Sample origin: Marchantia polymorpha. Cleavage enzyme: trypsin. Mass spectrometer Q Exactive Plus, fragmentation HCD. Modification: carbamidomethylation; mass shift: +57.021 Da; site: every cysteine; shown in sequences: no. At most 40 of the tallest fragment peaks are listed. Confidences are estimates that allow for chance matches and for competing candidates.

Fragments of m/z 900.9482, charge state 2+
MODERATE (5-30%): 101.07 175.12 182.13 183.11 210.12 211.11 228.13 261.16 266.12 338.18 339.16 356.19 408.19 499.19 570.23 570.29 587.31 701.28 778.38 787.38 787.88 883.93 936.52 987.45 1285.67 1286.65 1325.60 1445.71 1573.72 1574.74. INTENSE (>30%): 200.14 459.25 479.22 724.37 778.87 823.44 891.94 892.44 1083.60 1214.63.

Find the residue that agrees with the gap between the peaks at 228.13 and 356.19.
The two peaks differ by 128.06; this matches glutamine (Q), residue mass 128.06.

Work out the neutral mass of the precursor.
From (m/z − 1.00728) × 2 we get 1799.882 Da.

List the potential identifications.
QVQCAMFIVHQPTNK
Estimated confidence: 99%

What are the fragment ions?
{"y4": 459.25, "precursor-NH3²⁺": 892.44, "a2": 200.14, "precursor-H2O²⁺": 891.94, "y6": 724.37, "y10": 1214.63, "y7": 823.44, "y9": 1083.60, "y13-NH3²⁺": 778.87, "b3-NH3": 339.16, "b3": 356.19, "y8": 936.52, "y12": 1445.71, "b2": 228.13, "b6-NH3": 701.28, "a1": 101.07, "y11": 1285.67, "b4-NH3": 499.19, "y13-H2O²⁺": 778.38, "b5-NH3": 570.23, "y13²⁺ iso1": 787.88, "y2": 261.16, "b11-NH3": 1325.60, "y5-NH3": 570.29, "b2-NH3": 211.11, "y13²⁺": 787.38, "b3-H2O": 338.18, "y5": 587.31, "b2-H2O": 210.12, "int. HQ": 266.12}

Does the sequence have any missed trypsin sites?
No missed sites.

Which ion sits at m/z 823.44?
At m/z 823.44 the ion is y7, which denotes the last 7 residues (VHQPTNK), charge 1+.

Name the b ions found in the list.
b2 and b3.